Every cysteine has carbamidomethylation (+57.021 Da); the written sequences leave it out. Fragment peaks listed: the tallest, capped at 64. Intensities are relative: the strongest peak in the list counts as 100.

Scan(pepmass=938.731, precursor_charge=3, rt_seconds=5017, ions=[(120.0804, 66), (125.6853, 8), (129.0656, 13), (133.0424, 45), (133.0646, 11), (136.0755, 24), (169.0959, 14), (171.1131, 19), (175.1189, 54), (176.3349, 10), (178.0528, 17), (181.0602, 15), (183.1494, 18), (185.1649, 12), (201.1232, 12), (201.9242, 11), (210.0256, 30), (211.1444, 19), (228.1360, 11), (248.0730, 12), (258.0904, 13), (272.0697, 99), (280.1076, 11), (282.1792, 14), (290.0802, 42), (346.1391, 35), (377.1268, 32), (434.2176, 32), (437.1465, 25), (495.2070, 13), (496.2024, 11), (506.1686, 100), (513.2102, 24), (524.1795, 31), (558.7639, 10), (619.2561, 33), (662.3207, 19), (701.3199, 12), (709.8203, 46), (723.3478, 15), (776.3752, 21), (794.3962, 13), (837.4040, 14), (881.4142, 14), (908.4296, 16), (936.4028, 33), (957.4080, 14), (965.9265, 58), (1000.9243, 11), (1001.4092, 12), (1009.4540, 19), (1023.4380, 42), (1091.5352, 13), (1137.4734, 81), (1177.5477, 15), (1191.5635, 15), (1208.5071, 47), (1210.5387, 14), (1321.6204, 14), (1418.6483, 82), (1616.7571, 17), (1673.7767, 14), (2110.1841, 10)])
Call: [Acetyl]-SCFSLCSPCGPTPLANSCNEVCVR (very high, 99%)
Formula: C113H180N34O40S5; Calculated mass: 2813.1700 Da; Cleavages seen: 17 of 23; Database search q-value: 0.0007; Measured neutral mass: 2813.171 Da
Fragment matches:
120.0804,imm. F
133.0424,imm. C(cam)
175.1189,y_1
183.1494,PL-CO internal
201.1232,SL internal
211.1444,PL internal
258.0904,PC internal
272.0697,b_2-H2O
282.1792,PLA internal
290.0802,b_2
434.2176,y_3
437.1465,b_3
506.1686,b_4-H2O
513.2102,PCGPT internal
524.1795,b_4
619.2561,b_5-H2O
662.3207,y_5
701.3199,y_12-NH3++
709.8203,y_12++
776.3752,y_6
837.4040,y_15++
936.4028,y_7
957.4080,y_17-NH3++
965.9265,y_17++
1000.9243,y_18-NH3++
1009.4540,y_18++
1023.4380,y_8
1137.4734,y_9
1208.5071,y_10
1321.6204,y_11
1418.6483,y_12
1616.7571,y_14
1673.7767,y_15

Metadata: Recorded for this sample: material: tomb wall material. Proteins were cut into peptides with trypsin. MS/MS acquired on Orbitrap Exploris 480.